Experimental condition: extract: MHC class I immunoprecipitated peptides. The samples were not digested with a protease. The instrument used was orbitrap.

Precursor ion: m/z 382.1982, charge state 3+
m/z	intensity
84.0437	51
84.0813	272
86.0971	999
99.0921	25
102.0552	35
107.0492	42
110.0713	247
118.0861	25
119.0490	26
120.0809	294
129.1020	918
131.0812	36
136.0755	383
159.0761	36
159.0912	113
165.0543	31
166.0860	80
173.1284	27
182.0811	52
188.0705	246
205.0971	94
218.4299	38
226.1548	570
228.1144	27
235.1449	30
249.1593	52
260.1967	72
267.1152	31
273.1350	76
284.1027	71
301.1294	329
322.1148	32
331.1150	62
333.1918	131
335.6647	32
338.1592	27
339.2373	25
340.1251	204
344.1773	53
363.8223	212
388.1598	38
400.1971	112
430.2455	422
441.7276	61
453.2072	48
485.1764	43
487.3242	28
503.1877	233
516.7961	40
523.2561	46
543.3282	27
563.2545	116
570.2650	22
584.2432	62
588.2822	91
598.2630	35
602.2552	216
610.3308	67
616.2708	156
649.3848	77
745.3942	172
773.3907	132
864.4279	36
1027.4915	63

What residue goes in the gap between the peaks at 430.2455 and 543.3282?
Delta = 113.0827; match: leucine or isoleucine (L/I) (residue mass 113.0841).

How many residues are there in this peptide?
Its length is 9 residues.

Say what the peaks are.
- 205.0971: y1 +W
- 333.1918: y2 +K
- 430.2455: y3 +P
- 543.3282: y4 +I
- 745.3942: y6 +SD
- 441.7276: y7^2+ +H
- 523.2561: y8^2+ +Y
- 400.1971: b3 +VYH
- 602.2552: b5 +SD
- 864.4279: y7-18
- 1027.4915: y8-18
- 584.2432: b5-18
- 235.1449: a2
- 322.1148: internal HSD-18
- 339.2373: internal IPK
- 340.1251: internal HSD
- 388.1598: internal YHS
- 453.2072: internal HSDI
- 503.1877: internal YHSD
- 84.0813: imm K-17
- 86.0971: imm L/I
- 110.0713: imm H
- 136.0755: imm Y
- 159.0912: imm W

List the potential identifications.
VYHSDIPKW
Certainty: 99%

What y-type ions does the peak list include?
y1, y2, y3, y4, y6, y7 and y8.

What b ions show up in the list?
b3 and b5.

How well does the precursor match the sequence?
Compared with the calculated m/z (382.1977), the error amounts to +1.3 ppm.